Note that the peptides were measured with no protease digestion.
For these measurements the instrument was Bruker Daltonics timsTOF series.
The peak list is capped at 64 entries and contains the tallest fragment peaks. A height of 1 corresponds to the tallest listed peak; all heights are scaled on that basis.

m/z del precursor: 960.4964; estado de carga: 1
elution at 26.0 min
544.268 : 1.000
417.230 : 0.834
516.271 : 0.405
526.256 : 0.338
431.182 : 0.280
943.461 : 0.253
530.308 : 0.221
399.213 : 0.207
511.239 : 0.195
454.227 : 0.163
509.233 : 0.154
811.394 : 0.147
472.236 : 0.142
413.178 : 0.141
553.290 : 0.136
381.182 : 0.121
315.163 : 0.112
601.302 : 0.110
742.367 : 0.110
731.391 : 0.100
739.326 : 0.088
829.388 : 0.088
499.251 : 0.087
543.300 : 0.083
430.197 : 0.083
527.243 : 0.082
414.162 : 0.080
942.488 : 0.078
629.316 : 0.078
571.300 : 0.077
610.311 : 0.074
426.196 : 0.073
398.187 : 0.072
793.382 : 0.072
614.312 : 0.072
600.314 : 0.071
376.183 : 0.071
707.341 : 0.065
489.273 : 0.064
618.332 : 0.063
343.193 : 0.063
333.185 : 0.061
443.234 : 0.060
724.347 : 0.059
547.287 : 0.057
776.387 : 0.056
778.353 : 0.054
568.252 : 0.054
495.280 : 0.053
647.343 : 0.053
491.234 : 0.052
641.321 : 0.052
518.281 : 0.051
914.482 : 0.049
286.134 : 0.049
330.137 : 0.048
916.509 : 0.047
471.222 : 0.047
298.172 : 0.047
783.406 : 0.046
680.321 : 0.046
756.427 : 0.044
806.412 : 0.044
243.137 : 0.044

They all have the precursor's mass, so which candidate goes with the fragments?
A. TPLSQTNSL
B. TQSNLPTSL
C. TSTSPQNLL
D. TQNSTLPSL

B, i.e. TQSNLPTSL. b and y ions matched in the spectrum: 4 for A, 8 for B, 1 for C and 5 for D.

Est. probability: 99%
Ion assignments:
544.268	b5+
417.230	y4+
516.271	a5+
526.256	b5-H2O+
431.182	b4+
943.461	p-NH3+
530.308	y5+
399.213	y4-H2O+
811.394	b8-H2O+
413.178	b4-H2O+
315.163	internal SNL
742.367	b7+
731.391	y7+
829.388	b8+
527.243	b5-NH3+
414.162	b4-NH3+
942.488	p-H2O+
724.347	b7-H2O+
641.321	b6+
286.134	internal PTS
330.137	internal QSN